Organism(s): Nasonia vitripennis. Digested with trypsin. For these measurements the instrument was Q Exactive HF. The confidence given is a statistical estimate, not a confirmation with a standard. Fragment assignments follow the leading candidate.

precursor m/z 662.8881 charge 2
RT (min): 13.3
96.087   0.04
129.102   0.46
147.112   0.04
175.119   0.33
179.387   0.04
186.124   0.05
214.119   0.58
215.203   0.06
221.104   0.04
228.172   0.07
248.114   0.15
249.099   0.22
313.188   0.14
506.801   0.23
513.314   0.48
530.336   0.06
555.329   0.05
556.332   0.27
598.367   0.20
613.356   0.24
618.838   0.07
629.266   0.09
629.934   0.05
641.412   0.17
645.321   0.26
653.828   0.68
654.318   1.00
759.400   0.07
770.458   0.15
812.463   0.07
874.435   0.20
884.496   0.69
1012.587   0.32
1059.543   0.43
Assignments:
175.119,y_1
186.124,a_2
214.119,b_2
228.172,VK internal
313.188,b_3
506.801,y_8²⁺
513.314,y_4
555.329,b_5
556.332,y_9²⁺
613.356,y_10²⁺
641.412,y_5
770.458,y_6
812.463,b_7
884.496,y_7
1012.587,y_8
Peptide matches:
1. VNVKNEKPLQR 99%
Theoretical neutral mass: 1323.7623 Da | Mass error: -0.5 ppm | Bonds covered: 8 of 10 | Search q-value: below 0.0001 | Precursor neutral mass: 1323.762 Da | Residues the ladder does not order: P8-Q10